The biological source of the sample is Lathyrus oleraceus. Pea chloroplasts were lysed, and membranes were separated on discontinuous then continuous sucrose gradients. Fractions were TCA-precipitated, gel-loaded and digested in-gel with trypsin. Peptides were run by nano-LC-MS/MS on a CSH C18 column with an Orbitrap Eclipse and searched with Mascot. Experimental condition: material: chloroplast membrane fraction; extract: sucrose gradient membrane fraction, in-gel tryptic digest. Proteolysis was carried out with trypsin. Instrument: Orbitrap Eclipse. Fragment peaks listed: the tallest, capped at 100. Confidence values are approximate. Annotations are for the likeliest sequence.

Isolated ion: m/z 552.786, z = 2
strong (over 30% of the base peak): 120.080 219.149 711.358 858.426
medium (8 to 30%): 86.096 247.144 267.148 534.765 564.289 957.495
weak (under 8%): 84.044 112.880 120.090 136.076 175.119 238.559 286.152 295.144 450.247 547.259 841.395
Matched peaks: 84.044 is Imm-Q-17, 120.080 is Imm-F, 175.119 is y1, 219.149 is a2, 247.144 is b2, 267.148 is int. FF-28, 286.152 is y2-17, 295.144 is int. FF, 450.247 is y3, 547.259 is y4-17, 564.289 is y4, 711.358 is y5, 841.395 is y6-17, 858.426 is y6, 957.495 is y7
Rank 1: FVFFNFQR
Match probability: 99%
Calculated mass: 1103.5553 Da
Observed mass: 1103.557 Da